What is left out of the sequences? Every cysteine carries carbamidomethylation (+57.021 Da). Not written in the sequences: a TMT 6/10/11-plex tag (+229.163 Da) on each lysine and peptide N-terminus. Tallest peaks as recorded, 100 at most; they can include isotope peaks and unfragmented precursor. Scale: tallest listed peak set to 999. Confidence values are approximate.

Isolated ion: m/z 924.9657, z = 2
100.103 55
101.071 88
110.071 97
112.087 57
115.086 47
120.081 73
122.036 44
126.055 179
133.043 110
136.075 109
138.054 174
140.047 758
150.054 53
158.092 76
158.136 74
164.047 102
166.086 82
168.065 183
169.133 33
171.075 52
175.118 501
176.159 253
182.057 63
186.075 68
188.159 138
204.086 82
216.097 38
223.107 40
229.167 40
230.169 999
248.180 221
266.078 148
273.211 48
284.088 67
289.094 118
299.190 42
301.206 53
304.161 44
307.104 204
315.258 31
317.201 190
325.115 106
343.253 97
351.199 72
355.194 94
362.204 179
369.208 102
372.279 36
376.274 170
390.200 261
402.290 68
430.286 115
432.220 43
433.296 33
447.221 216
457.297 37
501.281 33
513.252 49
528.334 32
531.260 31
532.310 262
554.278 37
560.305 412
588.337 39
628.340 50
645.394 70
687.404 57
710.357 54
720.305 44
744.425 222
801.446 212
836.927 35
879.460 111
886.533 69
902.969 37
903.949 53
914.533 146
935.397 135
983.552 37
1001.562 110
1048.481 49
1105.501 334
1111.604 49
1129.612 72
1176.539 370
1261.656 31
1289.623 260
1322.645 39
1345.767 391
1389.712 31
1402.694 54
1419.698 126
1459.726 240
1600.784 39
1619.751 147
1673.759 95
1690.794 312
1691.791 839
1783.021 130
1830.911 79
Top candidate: CGLLAGLSQCQQER
ID confidence: 99%
Monoisotopic mass: 1847.9185 Da
Matched intensity: 42%
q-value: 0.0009
Protein: Thyroglobulin type-1 domain-containing protein (NEMVEDRAFT_v1g1387, A7S7C4)
Residues: 120-133
Observed mass: 1847.917 Da
Residues the ladder does not order: C10-Q11
Annotated peaks: 101.071 Imm-Q, 112.087 Imm-R-NH3, 133.043 Imm-C(cam), 158.092 y1-NH3, 175.118 y1, 230.169 tag ion, 304.161 y2, 362.204 a1, 390.200 b1, 432.220 y3, 447.221 b2, 532.310 a3, 560.305 b3, 720.305 y5, 744.425 b5, 801.446 b6, 886.533 a7, 914.533 b7, 935.397 y7, 983.552 b8-H2O, 1001.562 b8, 1048.481 y8, 1105.501 y9, 1111.604 b9-H2O, 1129.612 b9, 1176.539 y10, 1289.623 y11, 1402.694 y12, 1459.726 y13

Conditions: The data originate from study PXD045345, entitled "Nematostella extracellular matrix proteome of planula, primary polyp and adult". Sample organism: Nematostella vectensis. Digestion enzyme: trypsin. Instrument: Q Exactive.